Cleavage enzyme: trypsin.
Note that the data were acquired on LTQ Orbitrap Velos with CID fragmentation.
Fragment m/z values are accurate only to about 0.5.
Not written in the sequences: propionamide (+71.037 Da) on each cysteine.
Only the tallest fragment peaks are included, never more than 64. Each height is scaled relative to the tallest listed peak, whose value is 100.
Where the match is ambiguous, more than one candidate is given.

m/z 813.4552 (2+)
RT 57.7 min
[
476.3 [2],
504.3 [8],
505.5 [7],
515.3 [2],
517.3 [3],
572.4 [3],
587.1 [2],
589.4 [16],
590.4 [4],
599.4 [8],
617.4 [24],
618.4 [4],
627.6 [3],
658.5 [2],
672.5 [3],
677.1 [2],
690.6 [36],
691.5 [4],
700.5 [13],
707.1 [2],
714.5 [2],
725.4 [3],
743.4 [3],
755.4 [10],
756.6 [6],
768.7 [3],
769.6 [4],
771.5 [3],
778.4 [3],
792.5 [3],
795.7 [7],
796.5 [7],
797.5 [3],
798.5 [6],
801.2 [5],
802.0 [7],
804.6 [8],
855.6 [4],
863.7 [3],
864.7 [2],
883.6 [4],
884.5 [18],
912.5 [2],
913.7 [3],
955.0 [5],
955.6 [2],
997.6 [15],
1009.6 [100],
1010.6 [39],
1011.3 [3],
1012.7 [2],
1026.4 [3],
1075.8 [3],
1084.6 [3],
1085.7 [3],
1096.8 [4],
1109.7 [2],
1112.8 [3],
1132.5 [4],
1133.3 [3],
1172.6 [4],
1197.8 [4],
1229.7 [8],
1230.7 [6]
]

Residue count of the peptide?
Its length is 17 residues.

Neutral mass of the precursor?
Result 1624.896 Da; calc: (m/z − 1.00728) × 2.

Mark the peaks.
y5 at 517.3; a6 at 589.4; b6-H2O at 599.4; b6 at 617.4; b6 M+1 at 618.4; y15++ at 700.5; b7 at 714.5; b8 at 771.5; y8 at 798.5; parent-H2O++ at 804.6; y9 at 855.6; y10 at 912.5; y11 at 1009.6; y11 M+1 at 1010.6; b12 at 1109.7; y12 at 1172.6; y13 at 1229.7; y13 M+1 at 1230.7

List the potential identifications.
  ILGLGYPGGPAIEAAAR	high

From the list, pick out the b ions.
b6, b7, b8 and b12.

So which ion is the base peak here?
The peak at m/z 1009.6 belongs to y11, i.e. the last 11 residues (PGGPAIEAAAR), charge 1+.